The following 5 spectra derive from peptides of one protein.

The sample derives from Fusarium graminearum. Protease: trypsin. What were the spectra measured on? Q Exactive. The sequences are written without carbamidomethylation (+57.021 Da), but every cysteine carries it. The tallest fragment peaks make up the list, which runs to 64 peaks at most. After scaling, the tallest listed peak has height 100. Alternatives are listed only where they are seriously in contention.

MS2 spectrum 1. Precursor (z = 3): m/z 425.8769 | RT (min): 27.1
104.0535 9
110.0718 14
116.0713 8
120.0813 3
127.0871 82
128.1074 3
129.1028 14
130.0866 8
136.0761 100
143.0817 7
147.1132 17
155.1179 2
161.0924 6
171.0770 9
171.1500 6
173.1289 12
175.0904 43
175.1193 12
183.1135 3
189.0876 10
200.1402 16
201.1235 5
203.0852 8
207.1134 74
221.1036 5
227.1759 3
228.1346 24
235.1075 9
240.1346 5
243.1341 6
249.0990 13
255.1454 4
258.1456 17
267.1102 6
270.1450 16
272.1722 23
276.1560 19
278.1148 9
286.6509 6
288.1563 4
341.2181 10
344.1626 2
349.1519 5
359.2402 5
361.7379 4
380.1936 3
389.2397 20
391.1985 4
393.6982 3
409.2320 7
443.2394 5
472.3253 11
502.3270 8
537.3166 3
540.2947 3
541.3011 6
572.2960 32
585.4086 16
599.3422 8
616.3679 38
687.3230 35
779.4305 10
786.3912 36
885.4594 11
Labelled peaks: y1 +R (175.1193), y2 +P (272.1722), y3 +H (409.2320), y4 +Y (572.2960), y4^2 (286.6509), y5 +D (687.3230), y5^2 (344.1626), y6 +V (786.3912), y6^2 (393.6982), y7 +V (885.4594), b2 +AM (203.0852), y2-NH3 (255.1454), a2 (175.0904), int. STV-H2O (270.1450), int. STV (288.1563), imm M (104.0535), imm H (110.0718), imm Y (136.0761)
Likeliest peptide: AMSTVVDYHPR
Est. probability: 99%

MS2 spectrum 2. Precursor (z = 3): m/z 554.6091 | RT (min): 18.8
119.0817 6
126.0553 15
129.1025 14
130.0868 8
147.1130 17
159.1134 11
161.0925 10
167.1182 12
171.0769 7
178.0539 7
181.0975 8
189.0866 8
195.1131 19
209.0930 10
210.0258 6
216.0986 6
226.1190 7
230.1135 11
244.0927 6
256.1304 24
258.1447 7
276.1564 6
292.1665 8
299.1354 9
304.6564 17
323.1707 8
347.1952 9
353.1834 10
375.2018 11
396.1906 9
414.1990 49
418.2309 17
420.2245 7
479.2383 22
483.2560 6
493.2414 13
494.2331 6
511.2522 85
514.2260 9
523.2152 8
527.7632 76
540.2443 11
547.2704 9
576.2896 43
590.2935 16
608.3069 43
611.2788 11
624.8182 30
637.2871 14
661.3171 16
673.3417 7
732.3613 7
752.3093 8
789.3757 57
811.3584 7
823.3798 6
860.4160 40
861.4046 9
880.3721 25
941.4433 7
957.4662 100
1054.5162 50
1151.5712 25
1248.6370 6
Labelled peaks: y1 +K (147.1130), y2 +E (276.1564), y3 +A (347.1952), y4 +A (418.2309), y5 +E (547.2704), y6 +N (661.3171), y7 +A (732.3613), y8 +G (789.3757), y9 +A (860.4160), y10 +P (957.4662), y10^2 (479.2383), y11 +P (1054.5162), y11^2 (527.7632), y12 +P (1151.5712), y12^2 (576.2896), y13 +P (1248.6370), y13^2 (624.8182), y14^2 +P (673.3417), b2 +TS (189.0866), b4 +QP (414.1990), b5 +P (511.2522), b6 +P (608.3069), y1-H2O (129.1025), y1-NH3 (130.0868), y2-H2O (258.1447), b2-H2O (171.0769), b3-H2O (299.1354), b4-H2O (396.1906), b5-H2O (493.2414), b6-H2O (590.2935), a2 (161.0925), a5 (483.2560), int. PP-CO (167.1182), int. PP (195.1131), int. SQ (216.0986), int. QP (226.1190), int. NE (244.0927), int. PPP (292.1665), int. QPP (323.1707), int. QPPP (420.2245), int. PAGANE (540.2443)
Likeliest peptide: TSQPPPPPAGANEAAEK
Est. probability: 99%

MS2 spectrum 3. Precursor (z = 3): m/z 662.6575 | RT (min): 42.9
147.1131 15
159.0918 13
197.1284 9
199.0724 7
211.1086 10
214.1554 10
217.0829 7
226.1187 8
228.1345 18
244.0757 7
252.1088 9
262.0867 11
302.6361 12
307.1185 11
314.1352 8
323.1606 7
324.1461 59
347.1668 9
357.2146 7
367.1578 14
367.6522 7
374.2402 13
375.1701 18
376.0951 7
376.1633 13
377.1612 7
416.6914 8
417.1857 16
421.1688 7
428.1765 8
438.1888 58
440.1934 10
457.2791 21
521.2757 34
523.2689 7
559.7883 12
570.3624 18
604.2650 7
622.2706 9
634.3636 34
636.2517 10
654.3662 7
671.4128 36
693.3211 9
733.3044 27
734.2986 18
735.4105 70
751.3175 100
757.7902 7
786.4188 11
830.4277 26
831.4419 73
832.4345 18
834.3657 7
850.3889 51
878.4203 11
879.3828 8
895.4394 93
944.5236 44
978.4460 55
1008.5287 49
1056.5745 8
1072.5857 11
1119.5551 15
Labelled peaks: y1 +K (147.1131), y3 +NI (374.2402), y4 +M[Oxidation] (521.2757), y5 +L (634.3636), y6 +T (735.4105), y7 +C (895.4394), y8 +L (1008.5287), b2 +WH (324.1461), b3 +N (438.1888), b5 +PS (622.2706), b6 +E (751.3175), b6^2 (376.1633), b7 +V (850.3889), b8 +Q (978.4460), y3-NH3 (357.2146), y4-CH4SO (457.2791), y5-CH4SO (570.3624), y6-CH4SO (671.4128), y7-CH4SO (831.4419), y7-NH3 (878.4203), y8-CH4SO (944.5236), y9-CH4SO (1072.5857), y9-NH3 (1119.5551), y9-H2O^2 (559.7883), b5-H2O (604.2650), b5-H2O^2 (302.6361), b6-H2O (733.3044), b6-H2O^2 (367.1578), b6-NH3^2 (367.6522), b7-H2O^2 (416.6914), b7-NH3^2 (417.1857), int. SE-H2O (199.0724), int. SE (217.0829), int. VQ (228.1345), int. CT-H2O (244.0757), int. HN (252.1088), int. CT (262.0867), int. PSE (314.1352), int. LCT (375.1701), int. NPSE (428.1765), imm W (159.0918)
Likeliest peptide: WHNPSEVQLCTLM[Oxidation]NIK
Est. probability: 99%

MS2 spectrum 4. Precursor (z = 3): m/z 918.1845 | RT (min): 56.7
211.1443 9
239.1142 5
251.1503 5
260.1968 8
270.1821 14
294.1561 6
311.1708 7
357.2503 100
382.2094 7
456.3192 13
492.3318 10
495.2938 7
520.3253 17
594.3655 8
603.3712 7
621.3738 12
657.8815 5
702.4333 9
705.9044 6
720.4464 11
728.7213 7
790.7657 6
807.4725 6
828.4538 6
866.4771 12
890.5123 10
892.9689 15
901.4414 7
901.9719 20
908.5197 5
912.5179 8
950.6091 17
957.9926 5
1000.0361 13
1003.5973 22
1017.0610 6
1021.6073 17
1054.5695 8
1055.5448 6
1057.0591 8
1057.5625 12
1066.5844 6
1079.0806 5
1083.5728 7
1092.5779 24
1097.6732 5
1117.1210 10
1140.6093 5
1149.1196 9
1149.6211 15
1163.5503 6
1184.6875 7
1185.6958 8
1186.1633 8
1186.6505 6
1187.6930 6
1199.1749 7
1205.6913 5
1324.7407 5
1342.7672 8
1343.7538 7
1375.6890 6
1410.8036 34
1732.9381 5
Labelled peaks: y2 +IK (260.1968), y3 +P (357.2503), y4 +V (456.3192), y9 (950.6091), y10 +F (1097.6732), y13 +PES (1410.8036), y13^2 (705.9044), y16^2 +PSH (866.4771), y19^2 +STL (1017.0610), y20^2 +V (1066.5844), y21^2 +T (1117.1210), b3 +VGL (270.1821), b5 +LH (520.3253), b6 +T (621.3738), b7 +V (720.4464), b8 +S (807.4725), b9 +T (908.5197), b10 +L (1021.6073), b12 +PS (1205.6913), b17^2 (901.9719), b19^2 +PV (1000.0361), b20^2 +N (1057.0591), b21^2 +A (1092.5779), b22^2 +L (1149.1196), b7-H2O (702.4333), b9-H2O (890.5123), b10-H2O (1003.5973), b13-H2O (1324.7407), b17-H2O^2 (892.9689), b21-H2O^2 (1083.5728), b22-NH3^2 (1140.6093), a5 (492.3318), p-NH3^3 (912.5179), int. LP (211.1443), int. HT (239.1142), int. LH (251.1503), int. PVN (311.1708), int. PVNA (382.2094), int. PVNAL (495.2938), int. PVNALV (594.3655), b20^2 iso1 (1057.5625), b22^2 iso1 (1149.6211)
Likeliest peptide: VGLLHTVSTLPSHPESFPVNALVPIK
Est. probability: 99%

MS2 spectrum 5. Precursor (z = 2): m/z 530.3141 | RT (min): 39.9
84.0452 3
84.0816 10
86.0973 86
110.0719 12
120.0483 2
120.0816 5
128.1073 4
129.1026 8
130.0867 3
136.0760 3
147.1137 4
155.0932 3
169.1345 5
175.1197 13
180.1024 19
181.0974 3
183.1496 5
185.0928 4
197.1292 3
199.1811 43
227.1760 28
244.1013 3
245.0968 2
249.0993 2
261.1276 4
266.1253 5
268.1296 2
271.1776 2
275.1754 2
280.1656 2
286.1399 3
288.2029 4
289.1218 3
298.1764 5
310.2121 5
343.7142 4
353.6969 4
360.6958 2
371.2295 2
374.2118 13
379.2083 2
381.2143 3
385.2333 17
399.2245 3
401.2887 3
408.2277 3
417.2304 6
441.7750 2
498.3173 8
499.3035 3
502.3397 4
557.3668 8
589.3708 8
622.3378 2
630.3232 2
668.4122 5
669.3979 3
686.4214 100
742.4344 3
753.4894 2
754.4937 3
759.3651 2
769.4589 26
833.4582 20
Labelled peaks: y1 +R (175.1197), y2 +I (288.2029), y3 +I (401.2887), y4 +T (502.3397), y5 +S (589.3708), y6 +P (686.4214), y6^2 (343.7142), y7 +M[Oxidation] (833.4582), y7^2 (417.2304), b2 +II (227.1760), b3 +M[Oxidation] (374.2118), y2-NH3 (271.1776), y6-H2O (668.4122), y6-NH3 (669.3979), y7-CH4SO (769.4589), y7-CH4SO^2 (385.2333), y7-H2O^2 (408.2277), b3-CH4SO (310.2121), a2 (199.1811), p-CH4SO^2 (498.3173), int. PS (185.0928), int. M[Oxidation]P (245.0968), int. IM[Oxidation] (261.1276), int. PST-H2O (268.1296), int. PST (286.1399), int. PSTI (399.2245), imm L/I (86.0973)
Likeliest peptide: IIM[Oxidation]PSTIIR
Est. probability: 99%

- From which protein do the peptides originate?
  biotin synthase (FUG_LOCUS431632, A0A4E9EF55, Gibberella zeae).

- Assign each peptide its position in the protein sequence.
  AMSTVVDYHPR (34-44), TSQPPPPPAGANEAAEK (45-61), WHNPSEVQLCTLMNIK (137-152), VGLLHTVSTLPSHPESFPVNALVPIK (310-335), IIMPSTIIR (359-367).

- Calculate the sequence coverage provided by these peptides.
  18% of the protein: 79 of 436 residues.